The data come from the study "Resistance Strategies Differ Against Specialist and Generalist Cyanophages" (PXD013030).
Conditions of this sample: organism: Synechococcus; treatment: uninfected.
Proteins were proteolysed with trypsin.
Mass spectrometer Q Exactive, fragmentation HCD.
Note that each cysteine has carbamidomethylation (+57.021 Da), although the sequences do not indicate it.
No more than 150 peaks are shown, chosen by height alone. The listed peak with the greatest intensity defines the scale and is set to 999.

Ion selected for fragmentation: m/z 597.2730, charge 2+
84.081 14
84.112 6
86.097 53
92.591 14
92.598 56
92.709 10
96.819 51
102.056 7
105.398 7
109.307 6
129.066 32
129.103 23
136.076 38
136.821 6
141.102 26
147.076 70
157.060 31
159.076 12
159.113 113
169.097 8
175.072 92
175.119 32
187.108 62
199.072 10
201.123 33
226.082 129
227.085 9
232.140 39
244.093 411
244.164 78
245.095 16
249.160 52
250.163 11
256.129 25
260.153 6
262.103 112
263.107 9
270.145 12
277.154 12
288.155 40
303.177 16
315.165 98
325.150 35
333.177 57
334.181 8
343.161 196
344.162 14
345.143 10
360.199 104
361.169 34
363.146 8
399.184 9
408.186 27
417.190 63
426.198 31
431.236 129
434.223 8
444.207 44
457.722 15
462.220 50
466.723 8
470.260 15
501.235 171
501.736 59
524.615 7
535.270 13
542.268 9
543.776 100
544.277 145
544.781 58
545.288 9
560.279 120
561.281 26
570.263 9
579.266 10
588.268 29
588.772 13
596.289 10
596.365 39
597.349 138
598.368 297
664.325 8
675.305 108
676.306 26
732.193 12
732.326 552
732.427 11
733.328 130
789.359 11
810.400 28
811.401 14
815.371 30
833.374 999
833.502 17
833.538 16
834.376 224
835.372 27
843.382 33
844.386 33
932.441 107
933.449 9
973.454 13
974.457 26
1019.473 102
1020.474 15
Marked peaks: 175.12 y1 +R | 232.14 y2 +G | 303.18 y3 +A | 360.20 y4 +G | 431.24 y5 +A | 560.28 y6 +E | 675.31 y7 +D | 732.33 y8 +G | 833.37 y9 +T | 417.19 y9 2+ | 932.44 y10 +V | 466.72 y10 2+ | 1019.47 y11 +S | 175.07 b2 +SS | 262.10 b3 +S | 361.17 b4 +V | 462.22 b5 +T | 542.27 y6-H2O | 408.19 y9-H2O 2+ | 457.72 y10-H2O 2+ | 157.06 b2-H2O | 244.09 b3-H2O | 343.16 b4-H2O | 444.21 b5-H2O | 501.24 b6-H2O | 147.08 a2 | 333.18 a4 | 434.22 a5 | 588.27 precursor-H2O 2+ | 129.07 int AG | 159.08 int TG | 159.11 int SV-CO | 169.10 int SV-H2O | 187.11 int SV | 201.12 int VT | 270.15 int SVT-H2O | 288.16 int SVT | 102.06 imm E | 245.10 b3-H2O iso1 | 263.11 b3 iso1 | 334.18 a4 iso1 | 344.16 b4-H2O iso1 | 561.28 y6 iso1 | 588.77 precursor-H2O 2+ iso1 | 676.31 y7 iso1 | 733.33 y8 iso1 | 834.38 y9 iso1 | 835.37 y9 iso2 | 933.45 y10 iso1 | 1020.47 y11 iso1
Potential peptides:
1. SSSVTGDEAGAGR [0.99]
Calculated mass: 1192.5320 Da
Mass error: -0.5 ppm
Intensity explained: 70%
Precursor neutral mass: 1192.531 Da
Residues whose order the peaks leave open: none